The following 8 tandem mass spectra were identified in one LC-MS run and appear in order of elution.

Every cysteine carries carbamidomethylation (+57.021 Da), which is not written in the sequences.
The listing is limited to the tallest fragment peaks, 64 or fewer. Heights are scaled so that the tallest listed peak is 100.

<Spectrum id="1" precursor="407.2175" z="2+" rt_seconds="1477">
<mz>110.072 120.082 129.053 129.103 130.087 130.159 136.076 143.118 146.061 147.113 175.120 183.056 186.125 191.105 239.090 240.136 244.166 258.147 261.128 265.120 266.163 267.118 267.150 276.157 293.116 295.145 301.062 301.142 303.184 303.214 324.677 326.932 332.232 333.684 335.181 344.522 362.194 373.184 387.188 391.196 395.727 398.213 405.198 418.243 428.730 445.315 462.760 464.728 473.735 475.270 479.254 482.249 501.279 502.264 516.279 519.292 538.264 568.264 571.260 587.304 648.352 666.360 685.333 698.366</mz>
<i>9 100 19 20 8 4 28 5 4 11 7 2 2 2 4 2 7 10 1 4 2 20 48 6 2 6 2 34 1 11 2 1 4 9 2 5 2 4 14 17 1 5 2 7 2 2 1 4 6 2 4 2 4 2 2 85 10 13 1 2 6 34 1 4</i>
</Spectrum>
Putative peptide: FFTDRK
Estimated probability: 99%
Calculated mass: 812.4181 Da | Precursor mass error: +2.9 ppm | Bond coverage: 5 of 5 | Species: Homo sapiens
Identified fragments:
120.082  imm. F
519.292  y4
267.150  a2
666.360  y5
129.103  y1-H2O
147.113  y1
303.214  y2
333.684  y5++
130.087  y1-NH3
418.243  y3
295.145  b2
648.352  y5-H2O
398.213  precursor-H2O++
501.279  y4-H2O
373.184  internal-TDR
502.264  y4-NH3
324.677  y5-H2O++

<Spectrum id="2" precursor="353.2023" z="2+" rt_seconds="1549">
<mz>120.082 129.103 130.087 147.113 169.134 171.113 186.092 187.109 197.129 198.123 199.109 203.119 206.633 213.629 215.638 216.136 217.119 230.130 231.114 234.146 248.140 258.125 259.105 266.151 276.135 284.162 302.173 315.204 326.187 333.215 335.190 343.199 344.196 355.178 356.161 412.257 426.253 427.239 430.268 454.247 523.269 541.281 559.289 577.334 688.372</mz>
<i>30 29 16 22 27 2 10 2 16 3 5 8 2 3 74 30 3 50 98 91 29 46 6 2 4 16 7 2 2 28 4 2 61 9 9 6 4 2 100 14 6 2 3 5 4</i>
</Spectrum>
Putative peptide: QFPVSK
Estimated probability: 99%
Calculated mass: 704.3857 Da | Precursor mass error: +6.1 ppm | Bond coverage: 5 of 5 | Species: Homo sapiens
Identified fragments:
430.268  y4
234.146  y2
215.638  y4++
344.196  precursor-H2O++
258.125  b2-H2O
120.082  imm. F
216.136  y2-H2O
248.140  a2
129.103  y1-H2O
333.215  y3
169.134  internal-PV-CO
147.113  y1
130.087  y1-NH3
284.162  internal-PVS
197.129  internal-PV
454.247  b4-H2O
356.161  b3-NH3
355.178  b3-H2O
412.257  y4-H2O
577.334  y5
276.135  b2
559.289  b5
217.119  y2-NH3
541.281  b5-H2O
266.151  internal-PVS-H2O
315.204  y3-H2O
187.109  internal-VS
206.633  y4-H2O++

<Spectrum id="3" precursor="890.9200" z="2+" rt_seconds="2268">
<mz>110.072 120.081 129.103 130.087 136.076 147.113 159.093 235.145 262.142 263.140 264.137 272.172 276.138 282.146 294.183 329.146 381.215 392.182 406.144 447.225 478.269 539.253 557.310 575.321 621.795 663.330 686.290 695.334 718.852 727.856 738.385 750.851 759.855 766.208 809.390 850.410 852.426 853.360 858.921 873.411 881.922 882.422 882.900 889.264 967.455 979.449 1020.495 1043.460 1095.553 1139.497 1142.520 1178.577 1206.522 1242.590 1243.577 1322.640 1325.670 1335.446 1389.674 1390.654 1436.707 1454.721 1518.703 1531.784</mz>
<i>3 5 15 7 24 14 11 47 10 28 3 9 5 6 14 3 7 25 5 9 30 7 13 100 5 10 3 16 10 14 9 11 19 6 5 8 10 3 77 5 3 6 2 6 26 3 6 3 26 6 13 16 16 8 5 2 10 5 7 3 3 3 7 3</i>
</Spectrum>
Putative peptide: YVEFM(ox)KDNYPPSFK
Estimated probability: 99%
Calculated mass: 1779.8178 Da | Precursor mass error: +4.3 ppm | Bond coverage: 13 of 13 | Species: Homo sapiens
Identified fragments:
575.321  y5
858.921  precursor-CH4SO++
235.145  a2
478.269  y4
263.140  b2
1095.553  y9
967.455  y8
392.182  b3
136.076  imm. Y
759.855  y12++
1206.522  b9
695.334  y11++
129.103  y1-H2O
727.856  y12-CH4SO++
147.113  y1
294.183  y2
557.310  y5-H2O
1142.520  b9-CH4SO
750.851  y12-H2O++
663.330  y11-CH4SO++
852.426  y7
738.385  y6
1242.590  y10
381.215  y3
1518.703  y12
130.087  y1-NH3
539.253  b4
282.146  internal-PPS
809.390  y13++
276.138  internal-M(ox)K
120.081  imm. F
621.795  y10++
1043.460  b8
881.922  precursor-H2O++
264.137  internal-PPS-H2O
686.290  b5

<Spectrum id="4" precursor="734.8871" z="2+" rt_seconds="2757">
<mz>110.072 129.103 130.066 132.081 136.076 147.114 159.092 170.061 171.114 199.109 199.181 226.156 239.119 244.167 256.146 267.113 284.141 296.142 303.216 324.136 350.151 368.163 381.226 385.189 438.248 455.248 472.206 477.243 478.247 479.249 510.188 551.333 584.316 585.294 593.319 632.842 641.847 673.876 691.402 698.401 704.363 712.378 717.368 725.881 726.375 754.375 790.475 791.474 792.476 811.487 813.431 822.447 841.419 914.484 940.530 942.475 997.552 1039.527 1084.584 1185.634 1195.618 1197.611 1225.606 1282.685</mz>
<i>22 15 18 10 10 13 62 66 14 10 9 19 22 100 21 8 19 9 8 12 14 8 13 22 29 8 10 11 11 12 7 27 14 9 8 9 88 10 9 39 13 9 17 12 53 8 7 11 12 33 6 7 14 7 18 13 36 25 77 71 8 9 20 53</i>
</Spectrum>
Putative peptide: WPTSGQ(deam)LFLGHPK
Estimated probability: 99%
Calculated mass: 1467.7510 Da | Precursor mass error: +5.8 ppm | Bond coverage: 12 of 12 | Species: Homo sapiens
Identified fragments:
244.167  y2
641.847  y12++
1084.584  y10
1185.634  y11
159.092  imm. W
1282.685  y12
726.375  precursor-NH3++
698.401  y6
997.552  y9
811.487  y7
438.248  y4
551.333  y5
110.072  imm. H
385.189  b3
256.146  a2
1225.606  b11
226.156  y2-H2O
284.141  b2
940.530  y8
129.103  y1-H2O
584.316  y11-H2O++
171.114  internal-LG
381.226  y3
147.114  y1
725.881  precursor-H2O++
199.109  internal-PT
472.206  internal-PTSGQ(deam)
1197.611  a11
585.294  internal-PTSGQ(deam)L
632.842  y12-H2O++
593.319  y11++

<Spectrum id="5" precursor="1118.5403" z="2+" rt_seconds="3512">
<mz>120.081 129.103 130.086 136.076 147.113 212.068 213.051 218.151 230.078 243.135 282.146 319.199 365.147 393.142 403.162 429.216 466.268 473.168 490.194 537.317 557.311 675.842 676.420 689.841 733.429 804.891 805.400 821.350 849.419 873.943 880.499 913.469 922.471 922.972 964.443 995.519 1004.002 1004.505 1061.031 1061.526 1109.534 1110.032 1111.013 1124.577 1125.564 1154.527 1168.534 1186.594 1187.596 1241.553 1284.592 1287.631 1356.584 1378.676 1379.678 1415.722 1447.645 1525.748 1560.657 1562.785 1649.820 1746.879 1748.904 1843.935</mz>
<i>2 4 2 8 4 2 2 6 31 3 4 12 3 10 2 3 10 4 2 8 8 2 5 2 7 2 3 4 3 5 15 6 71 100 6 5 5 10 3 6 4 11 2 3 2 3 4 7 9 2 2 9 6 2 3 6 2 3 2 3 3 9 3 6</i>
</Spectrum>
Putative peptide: DNYPPSFKYEDFGPLFTAK
Estimated probability: 99%
Calculated mass: 2235.0524 Da | Precursor mass error: +6.1 ppm | Bond coverage: 17 of 18 | Species: Homo sapiens
Identified fragments:
922.972  y16++ isotope
922.471  y16++
230.078  b2
880.499  y8
319.199  y3
1110.032  precursor-NH3++
393.142  b3
466.268  y4
1004.505  y17++ isotope
1746.879  y15
1287.631  y11
557.311  internal-PPSFK
136.076  imm. Y
733.429  y7
1061.526  y18++ isotope
218.151  y2
913.469  y16-H2O++
1843.935  y16
1415.722  y12
1356.584  b11
1004.002  y17++
995.519  y9
873.943  y15++
473.168  b4-NH3
129.103  y1-H2O
147.113  y1
282.146  internal-PPS
821.350  b7
1109.534  precursor-H2O++
1124.577  y10
429.216  internal-PPSF
1061.031  y18++
365.147  a3
1562.785  y13
1649.820  y14
212.068  b2-H2O
1560.657  b13
490.194  b4
120.081  imm. F
213.051  b2-NH3
1241.553  b10
130.086  y1-NH3

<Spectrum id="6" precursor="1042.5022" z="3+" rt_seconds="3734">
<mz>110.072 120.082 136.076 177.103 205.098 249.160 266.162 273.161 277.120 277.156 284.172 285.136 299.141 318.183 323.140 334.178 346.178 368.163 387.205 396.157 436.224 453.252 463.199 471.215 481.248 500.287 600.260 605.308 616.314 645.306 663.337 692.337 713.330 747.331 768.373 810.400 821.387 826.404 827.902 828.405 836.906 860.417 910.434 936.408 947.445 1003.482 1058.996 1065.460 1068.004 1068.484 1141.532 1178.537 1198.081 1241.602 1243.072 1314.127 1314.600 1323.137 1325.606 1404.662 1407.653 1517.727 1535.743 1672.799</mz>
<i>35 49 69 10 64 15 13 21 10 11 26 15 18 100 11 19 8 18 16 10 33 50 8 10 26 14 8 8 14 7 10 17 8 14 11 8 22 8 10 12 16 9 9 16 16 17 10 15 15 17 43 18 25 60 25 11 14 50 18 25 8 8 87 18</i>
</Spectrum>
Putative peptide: FGLYYSLFEWFHPLFLEDESSSFHK
Estimated probability: 99%
Calculated mass: 3124.4647 Da | Precursor mass error: +6.4 ppm | Bond coverage: 19 of 24 | Species: Homo sapiens
Identified fragments:
318.183  b3
1535.743  y13
136.076  imm. Y
205.098  b2
1241.602  y20++
1323.137  y21++
453.252  a4
120.082  imm. F
1141.532  y18++
110.072  imm. H
284.172  y2
481.248  b4
1404.662  y22++
1198.081  y19++
821.387  y7
334.178  internal-GLY
1672.799  y14
1178.537  y10
1325.606  y11
692.337  y6
1003.482  y16++
836.906  y14++
936.408  y8
1068.004  y17++
249.160  internal-LY-CO
285.136  internal-FH
1065.460  y9
1314.600  y21-NH3++
266.162  y2-H2O
828.405  y14-NH3++
768.373  y13++
1314.127  y21-H2O++
277.156  internal-LY
1058.996  y17-H2O++
827.902  y14-H2O++
471.215  internal-WFH
177.103  a2
277.120  internal-FE
910.434  y15++
1517.727  y13-H2O
605.308  y5
463.199  internal-FEW
600.260  internal-EWFH
713.330  b6-H2O
826.404  b7-H2O

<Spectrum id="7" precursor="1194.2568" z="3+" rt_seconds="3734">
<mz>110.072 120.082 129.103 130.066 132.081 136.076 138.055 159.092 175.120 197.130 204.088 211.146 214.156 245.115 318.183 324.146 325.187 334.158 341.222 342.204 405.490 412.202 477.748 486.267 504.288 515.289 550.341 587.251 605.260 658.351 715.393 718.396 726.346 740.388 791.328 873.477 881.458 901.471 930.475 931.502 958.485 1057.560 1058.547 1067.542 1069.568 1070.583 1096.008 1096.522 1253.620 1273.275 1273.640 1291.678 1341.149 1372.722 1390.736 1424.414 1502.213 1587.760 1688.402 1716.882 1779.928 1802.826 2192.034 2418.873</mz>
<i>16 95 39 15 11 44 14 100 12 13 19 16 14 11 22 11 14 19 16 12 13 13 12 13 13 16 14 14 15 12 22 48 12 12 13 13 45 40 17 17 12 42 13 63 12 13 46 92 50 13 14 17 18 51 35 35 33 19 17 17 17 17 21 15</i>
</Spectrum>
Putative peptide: FGIFIHWGVFSVPSFGSEWFWWYWQKEK
Estimated probability: 90%
Calculated mass: 3579.7233 Da | Precursor mass error: +7.0 ppm | Bond coverage: 13 of 27 | Species: Homo sapiens
Identified fragments:
159.092  imm. W
120.082  imm. F
1067.542  y7
1372.722  b12-H2O
1253.620  y8
718.396  y5
1096.008  y16++
881.458  y6
136.076  imm. Y
1057.560  b9
901.471  b7
129.103  y1-H2O
1390.736  b12
1502.213  y23++
715.393  b6
318.183  b3
334.158  internal-WF
1802.826  y12
1291.678  b11
110.072  imm. H
515.289  y4-NH3
605.260  internal-PSFGSE
130.066  y2-NH3++
1273.640  b11-H2O
197.130  internal-VP
873.477  a7
958.485  b8
324.146  internal-HW

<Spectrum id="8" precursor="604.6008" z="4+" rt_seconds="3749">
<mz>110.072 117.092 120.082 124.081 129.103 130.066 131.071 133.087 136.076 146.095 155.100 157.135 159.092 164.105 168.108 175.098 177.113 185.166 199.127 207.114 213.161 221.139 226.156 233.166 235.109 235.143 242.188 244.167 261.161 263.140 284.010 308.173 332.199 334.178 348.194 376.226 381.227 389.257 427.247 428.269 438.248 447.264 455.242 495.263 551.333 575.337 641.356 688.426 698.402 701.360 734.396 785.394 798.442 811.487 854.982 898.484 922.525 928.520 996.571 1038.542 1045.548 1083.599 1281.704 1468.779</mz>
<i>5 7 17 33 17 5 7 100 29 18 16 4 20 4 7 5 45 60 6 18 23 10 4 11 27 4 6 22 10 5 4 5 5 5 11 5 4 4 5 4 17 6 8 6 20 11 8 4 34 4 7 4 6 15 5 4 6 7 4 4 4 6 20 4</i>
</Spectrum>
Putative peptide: LVYAIFLKWPTSGQLFLGHPK
Estimated probability: 99%
Calculated mass: 2414.3515 Da | Precursor mass error: +9.4 ppm | Bond coverage: 16 of 20 | Species: Homo sapiens
Identified fragments:
185.166  a2
698.402  y6
136.076  imm. Y
235.109  internal-YA
213.161  b2
244.167  y2
1281.704  y12
159.092  imm. W
551.333  y5
207.114  internal-YA-CO
438.248  y4
120.082  imm. F
129.103  y1-H2O
811.487  y7
233.166  internal-IF-CO
348.194  internal-YAI
575.337  internal-FLKW
261.161  internal-IF
641.356  y12++
455.242  internal-FLGH
734.396  y13++
928.520  y16++
922.525  y8-NH3
447.264  b4
495.263  internal-YAIF
798.442  y14++
1083.599  y10
242.188  internal-LK
110.072  imm. H
332.199  internal-AIF
308.173  internal-LGH
376.226  b3
263.140  internal-VY
334.178  internal-VYA
854.982  y15++
389.257  internal-FLK
226.156  y2-H2O
996.571  y9
428.269  internal-LKW
381.227  y3

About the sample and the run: Organism(s): Homo sapiens. The proteins underwent trypsin digestion. Which fragmentation method? HCD.